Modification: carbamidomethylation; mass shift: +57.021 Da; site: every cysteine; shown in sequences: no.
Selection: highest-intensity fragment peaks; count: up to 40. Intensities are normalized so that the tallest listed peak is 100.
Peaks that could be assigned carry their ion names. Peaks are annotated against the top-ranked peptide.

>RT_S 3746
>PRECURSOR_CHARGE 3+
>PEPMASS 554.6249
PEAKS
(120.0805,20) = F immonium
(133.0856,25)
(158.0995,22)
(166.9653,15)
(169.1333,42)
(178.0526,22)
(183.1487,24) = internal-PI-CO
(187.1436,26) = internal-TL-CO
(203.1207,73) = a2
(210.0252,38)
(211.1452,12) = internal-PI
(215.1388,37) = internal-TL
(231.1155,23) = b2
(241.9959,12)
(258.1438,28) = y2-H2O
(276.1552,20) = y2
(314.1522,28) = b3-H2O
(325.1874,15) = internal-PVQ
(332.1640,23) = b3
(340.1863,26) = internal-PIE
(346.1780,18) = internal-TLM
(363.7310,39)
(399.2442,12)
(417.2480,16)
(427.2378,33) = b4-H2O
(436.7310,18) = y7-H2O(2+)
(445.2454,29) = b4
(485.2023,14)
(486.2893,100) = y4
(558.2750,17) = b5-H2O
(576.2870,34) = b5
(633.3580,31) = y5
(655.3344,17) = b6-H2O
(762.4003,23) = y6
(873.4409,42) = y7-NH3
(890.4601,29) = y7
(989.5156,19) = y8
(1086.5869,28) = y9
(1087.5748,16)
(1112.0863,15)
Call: MVTLMPVQEFPIEK
Estimated confidence: almost certain
Theoretical neutral mass: 1660.8568 Da
Error: -2.4 ppm
Share of listed intensity explained: 73%
Cleavages seen: 10 of 13
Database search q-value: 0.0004
Organism: Arabidopsis thaliana
Observed mass: 1660.853 Da
Order taken from the database: M1-V2, P11-I12, E13-K14

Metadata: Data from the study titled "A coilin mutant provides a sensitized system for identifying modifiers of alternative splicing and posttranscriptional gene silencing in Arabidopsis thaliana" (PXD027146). Species: Arabidopsis thaliana. Recorded for this sample: strain: Col-0; material: seedlings; time: 2 weeks old. Enzyme used for proteolysis: trypsin. Instrument and fragmentation method: Q Exactive, HCD.